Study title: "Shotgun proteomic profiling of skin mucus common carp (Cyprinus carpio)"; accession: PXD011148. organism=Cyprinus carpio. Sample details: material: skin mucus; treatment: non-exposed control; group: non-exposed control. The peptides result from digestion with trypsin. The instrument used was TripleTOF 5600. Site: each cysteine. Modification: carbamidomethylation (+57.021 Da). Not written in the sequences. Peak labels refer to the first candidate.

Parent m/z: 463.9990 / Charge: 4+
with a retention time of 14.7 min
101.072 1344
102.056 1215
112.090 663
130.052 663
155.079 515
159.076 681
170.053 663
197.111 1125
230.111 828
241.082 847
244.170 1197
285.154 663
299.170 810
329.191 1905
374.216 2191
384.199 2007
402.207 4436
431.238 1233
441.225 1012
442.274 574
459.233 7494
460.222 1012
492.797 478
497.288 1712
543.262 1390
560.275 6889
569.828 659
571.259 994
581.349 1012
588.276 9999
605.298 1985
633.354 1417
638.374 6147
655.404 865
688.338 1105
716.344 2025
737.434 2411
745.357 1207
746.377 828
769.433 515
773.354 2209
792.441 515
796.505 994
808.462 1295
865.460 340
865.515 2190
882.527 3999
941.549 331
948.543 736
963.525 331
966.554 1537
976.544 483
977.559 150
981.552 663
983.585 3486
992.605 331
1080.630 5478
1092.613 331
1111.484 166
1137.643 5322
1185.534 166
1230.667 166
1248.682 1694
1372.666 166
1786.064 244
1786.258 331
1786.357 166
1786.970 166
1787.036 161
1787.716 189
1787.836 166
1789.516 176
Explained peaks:
* 101.072 = immonium Q
* 102.056 = immonium E
* 159.076 = internal-TG
* 285.154 = internal-GAVG
* 329.191 = y3
* 374.216 = a4
* 384.199 = b4-H2O
* 402.207 = b4
* 431.238 = a5
* 441.225 = b5-H2O
* 459.233 = b5
* 560.275 = a6
* 581.349 = y5-NH3
* 588.276 = b6
* 633.354 = y13++
* 638.374 = y6-NH3
* 655.404 = y6
* 688.338 = a7
* 716.344 = b7
* 737.434 = y7-NH3
* 745.357 = a8
* 773.354 = b8
* 865.515 = y9-NH3
* 882.527 = y9
* 966.554 = y10-NH3
* 983.585 = y10
* 1080.630 = y11
* 1137.643 = y12
* 1248.682 = y13-NH3
Possible sequences:
#1 RGSTGEQGPTGAVGLRGPR 99%
Mods: none; Formula: C75H129N29O26; Precursor error: +0.3 ppm; Explained intensity: 76%; Bonds covered: 9 of 18; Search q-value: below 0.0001; Precursor neutral mass: 1851.967 Da; Order not shown by the fragments: R1-T4, G11-V13, G14-R16, G17-R19